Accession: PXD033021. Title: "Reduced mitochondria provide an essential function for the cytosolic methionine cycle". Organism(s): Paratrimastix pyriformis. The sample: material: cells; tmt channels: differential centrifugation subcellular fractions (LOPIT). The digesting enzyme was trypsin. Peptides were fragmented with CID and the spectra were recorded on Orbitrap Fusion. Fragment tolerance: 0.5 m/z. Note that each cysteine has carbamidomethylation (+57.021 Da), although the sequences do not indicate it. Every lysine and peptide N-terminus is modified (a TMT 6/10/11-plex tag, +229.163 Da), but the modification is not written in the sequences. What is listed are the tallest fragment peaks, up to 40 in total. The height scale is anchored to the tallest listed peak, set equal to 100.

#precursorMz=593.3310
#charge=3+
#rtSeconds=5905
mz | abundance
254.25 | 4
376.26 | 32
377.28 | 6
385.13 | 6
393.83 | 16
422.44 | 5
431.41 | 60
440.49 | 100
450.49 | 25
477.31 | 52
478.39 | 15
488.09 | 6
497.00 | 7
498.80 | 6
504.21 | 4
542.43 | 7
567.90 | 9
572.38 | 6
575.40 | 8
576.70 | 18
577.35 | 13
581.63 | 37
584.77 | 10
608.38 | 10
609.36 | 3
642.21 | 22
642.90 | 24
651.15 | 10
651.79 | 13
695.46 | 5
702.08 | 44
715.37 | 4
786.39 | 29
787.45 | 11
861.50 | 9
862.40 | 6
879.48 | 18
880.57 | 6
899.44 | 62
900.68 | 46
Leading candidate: EQDIALPSSMTK
Match confidence: 99%
PTMs: only the fixed ones; Chemical formula: C71[13C]8H134N16[15N]2O25S; Precursor error: +0.8 ppm; Matched intensity: 72%; Protein's organism: Paratrimastix pyriformis; Observed mass: 1776.971 Da; Order not shown by the fragments: E1-I4
Labelled peaks:
376.26 → y1
377.28 → y1+i
393.83 → b5^2
431.41 → y6-18^2
440.49 → y6^2
450.49 → b6^2
477.31 → y2
478.39 → y2+i
497.00 → y7^2
498.80 → b7^2
542.43 → b8^2
576.70 → b9-18^2
608.38 → y3
609.36 → y3+i
651.79 → b10^2
695.46 → y4
702.08 → b11^2
715.37 → b4
786.39 → b5
787.45 → b5+i
861.50 → y6-18
879.48 → y6
880.57 → y6+i
899.44 → b6